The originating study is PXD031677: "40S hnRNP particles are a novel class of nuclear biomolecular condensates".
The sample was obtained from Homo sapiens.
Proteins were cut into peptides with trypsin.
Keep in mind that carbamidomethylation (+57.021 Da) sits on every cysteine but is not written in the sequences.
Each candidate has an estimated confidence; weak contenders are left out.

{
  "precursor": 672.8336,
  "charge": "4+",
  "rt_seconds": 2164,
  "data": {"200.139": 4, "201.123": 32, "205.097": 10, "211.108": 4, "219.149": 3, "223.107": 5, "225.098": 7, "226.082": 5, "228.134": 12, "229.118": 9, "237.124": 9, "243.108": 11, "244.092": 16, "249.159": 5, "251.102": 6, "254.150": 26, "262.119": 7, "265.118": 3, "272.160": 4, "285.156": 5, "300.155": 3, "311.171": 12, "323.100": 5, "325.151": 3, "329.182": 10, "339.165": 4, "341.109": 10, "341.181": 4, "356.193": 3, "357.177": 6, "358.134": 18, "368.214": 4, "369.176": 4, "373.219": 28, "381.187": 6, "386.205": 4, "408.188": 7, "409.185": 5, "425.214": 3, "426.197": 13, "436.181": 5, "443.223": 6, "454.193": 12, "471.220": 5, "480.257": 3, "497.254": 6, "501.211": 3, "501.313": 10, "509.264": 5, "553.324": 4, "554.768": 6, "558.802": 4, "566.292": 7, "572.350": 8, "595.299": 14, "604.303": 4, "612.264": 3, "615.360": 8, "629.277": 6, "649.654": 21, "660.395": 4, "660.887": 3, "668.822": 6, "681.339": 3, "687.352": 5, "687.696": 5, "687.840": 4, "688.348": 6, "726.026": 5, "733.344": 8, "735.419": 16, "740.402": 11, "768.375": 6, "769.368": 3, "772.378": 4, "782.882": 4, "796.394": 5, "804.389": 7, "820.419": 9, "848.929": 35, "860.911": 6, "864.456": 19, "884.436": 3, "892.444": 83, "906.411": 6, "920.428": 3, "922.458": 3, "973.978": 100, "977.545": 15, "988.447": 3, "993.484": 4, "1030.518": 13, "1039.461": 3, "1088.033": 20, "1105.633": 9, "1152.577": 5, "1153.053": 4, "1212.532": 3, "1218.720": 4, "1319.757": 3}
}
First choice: ASLNGADIYSGCCTLKIEYAKPTR
Estimated confidence: secure
Close rivals: n/a
Modified residues: only the fixed ones
Theoretical neutral mass: 2687.3047 Da
Mass error: +0.2 ppm
Taxon: Homo sapiens
Residues whose order the peaks leave open: A1-L3, P22-R24
Fragment annotation: {"AK internal": 200.139, "SL internal": 201.123, "YS-CO internal": 223.107, "LN internal": 228.134, "DI internal": 229.118, "NGA internal": 243.108, "GAD internal": 244.092, "YS internal": 251.102, "b3-H2O": 254.150, "b3": 272.160, "LNG internal": 285.156, "ADI internal": 300.155, "y3-NH3": 356.193, "GADI internal": 357.177, "NGAD internal": 358.134, "y6²⁺": 368.214, "b4-NH3": 369.176, "y3": 373.219, "b4": 386.205, "b5-H2O": 425.214, "b5-NH3": 426.197, "b5": 443.223, "y4": 501.313, "y9²⁺": 553.324, "y14³⁺": 566.292, "y5": 572.350, "y15³⁺": 595.299, "b7-NH3": 612.264, "y16³⁺": 649.654, "y11²⁺": 660.395, "y17³⁺": 687.352, "y6": 735.419, "y12²⁺": 740.402, "y20³⁺": 768.375, "y13²⁺": 820.419, "y14²⁺": 848.929, "y7": 864.456, "y15²⁺": 892.444, "y16²⁺": 973.978, "y8": 977.545, "y17²⁺": 1030.518, "y18²⁺": 1088.033, "y9": 1105.633, "y10": 1218.720, "y11": 1319.757}